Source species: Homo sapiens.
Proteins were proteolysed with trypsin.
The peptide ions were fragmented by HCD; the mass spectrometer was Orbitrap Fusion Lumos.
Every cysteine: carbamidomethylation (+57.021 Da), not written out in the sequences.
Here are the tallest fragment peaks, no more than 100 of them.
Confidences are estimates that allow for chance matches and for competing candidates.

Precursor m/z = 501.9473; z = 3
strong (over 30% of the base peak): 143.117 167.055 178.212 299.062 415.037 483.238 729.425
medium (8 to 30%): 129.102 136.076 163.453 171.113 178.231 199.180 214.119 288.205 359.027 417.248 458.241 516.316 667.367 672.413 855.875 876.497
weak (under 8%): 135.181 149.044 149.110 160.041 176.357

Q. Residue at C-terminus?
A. R, arginine.

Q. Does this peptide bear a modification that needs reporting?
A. Yes, modified as follows: a diglycine remnant of ubiquitin on K5.

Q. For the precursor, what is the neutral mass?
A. That works out to 1502.820 Da: (m/z − 1.00728) × 3.

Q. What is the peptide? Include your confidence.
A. AVSQK[GG]FGGVVELR (0.99)

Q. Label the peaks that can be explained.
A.
288.205	y2+
417.248	y3+
516.316	y4+
672.413	y6+
729.425	y7+
876.497	y8+
667.367	y11++
171.113	b2+
143.117	a2+
214.119	internal GGV
458.241	internal SQK[GG]

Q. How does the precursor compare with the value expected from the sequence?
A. With a calculated m/z of 501.9475, the error comes to -0.3 ppm.

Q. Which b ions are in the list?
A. b2.

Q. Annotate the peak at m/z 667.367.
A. Ion: y11++. m/z: 667.367. Corresponds to the last 11 residues (SQKFGGVVELR), charge 2+.

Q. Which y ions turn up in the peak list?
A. y2, y3, y4, y6, y7, y8 and y11.